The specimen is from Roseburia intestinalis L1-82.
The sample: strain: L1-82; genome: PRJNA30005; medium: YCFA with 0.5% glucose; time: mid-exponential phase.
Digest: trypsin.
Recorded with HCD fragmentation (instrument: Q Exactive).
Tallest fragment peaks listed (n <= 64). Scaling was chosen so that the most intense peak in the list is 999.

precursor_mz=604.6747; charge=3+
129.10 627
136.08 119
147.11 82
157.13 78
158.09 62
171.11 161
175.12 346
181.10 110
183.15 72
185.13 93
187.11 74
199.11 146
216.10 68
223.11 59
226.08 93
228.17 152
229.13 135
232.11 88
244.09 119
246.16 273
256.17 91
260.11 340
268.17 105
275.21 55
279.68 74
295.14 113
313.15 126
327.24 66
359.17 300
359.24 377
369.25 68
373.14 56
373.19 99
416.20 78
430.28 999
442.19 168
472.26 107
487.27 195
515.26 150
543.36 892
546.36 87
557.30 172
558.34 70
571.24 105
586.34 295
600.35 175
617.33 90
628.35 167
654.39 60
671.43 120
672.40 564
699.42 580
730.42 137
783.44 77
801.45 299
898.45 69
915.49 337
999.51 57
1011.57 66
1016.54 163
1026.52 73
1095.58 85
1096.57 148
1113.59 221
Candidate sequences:
#1 VKVC[+57.0215]VIPTNEELAIAR - 0.98
Formula: C79H138N22O24S
Calculated monoisotopic mass: 1810.9975 Da
Matched intensity: 81%
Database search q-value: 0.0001
Observed mass: 1811.002 Da
Order not shown by the fragments: V1-K2
Marked peaks: 157.13 internal LA-CO | 158.09 y1-NH3 | 171.11 internal PT-CO | 175.12 y1 | 181.10 internal PT-H2O | 185.13 internal LA | 199.11 internal PT | 216.10 internal TN | 226.08 internal NE-H2O | 228.17 b2 | 229.13 y2-NH3 | 232.11 internal VC[+57.0215]-CO | 244.09 internal NE | 246.16 y2 | 256.17 internal AIA | 260.11 internal VC[+57.0215] | 295.14 internal PTN-H2O | 313.15 internal PTN | 327.24 b3 | 359.17 internal VC[+57.0215]V | 359.24 y3 | 369.25 internal LAIA | 373.14 internal NEE | 373.19 internal C[+57.0215]VI | 430.28 y4 | 442.19 internal PTNE | 472.26 internal VC[+57.0215]VI | 487.27 b4 | 543.36 y5 | 557.30 y10++ | 558.34 a5 | 571.24 internal PTNEE | 586.34 b5 | 654.39 y6-H2O | 671.43 a6 | 672.40 y6 | 699.42 b6 | 783.44 y7-H2O | 801.45 y7 | 898.45 y8-NH3 | 915.49 y8 | 999.51 y9-NH3 | 1011.57 b9 | 1016.54 y9 | 1095.58 y10-H2O | 1096.57 y10-NH3 | 1113.59 y10